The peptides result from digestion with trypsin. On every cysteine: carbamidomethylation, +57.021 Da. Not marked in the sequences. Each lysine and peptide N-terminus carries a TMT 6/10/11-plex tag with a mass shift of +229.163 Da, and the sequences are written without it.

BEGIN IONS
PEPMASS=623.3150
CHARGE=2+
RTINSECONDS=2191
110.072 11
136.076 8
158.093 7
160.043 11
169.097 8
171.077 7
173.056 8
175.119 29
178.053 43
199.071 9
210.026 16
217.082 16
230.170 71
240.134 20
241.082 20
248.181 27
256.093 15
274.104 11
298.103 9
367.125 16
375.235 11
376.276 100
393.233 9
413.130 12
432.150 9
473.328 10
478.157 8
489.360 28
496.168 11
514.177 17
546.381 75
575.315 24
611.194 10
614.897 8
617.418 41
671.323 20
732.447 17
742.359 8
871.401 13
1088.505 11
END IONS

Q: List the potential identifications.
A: YYDAETVR 90%

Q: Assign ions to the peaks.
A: 136.076 Imm-Y, 158.093 y1-NH3, 175.119 y1, 230.170 whole tag, 375.235 y3, 393.233 b1, 575.315 y5, 671.323 b3, 742.359 b4, 871.401 b5

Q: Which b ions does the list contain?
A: b1, b3, b4 and b5.

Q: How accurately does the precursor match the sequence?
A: The error is -6.9 ppm relative to the theoretical m/z of 623.3193.

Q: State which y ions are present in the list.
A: y1, y3 and y5.

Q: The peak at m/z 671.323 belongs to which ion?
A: The peak at m/z 671.323 belongs to b3, i.e. the first 3 residues (YYD), charge 1+.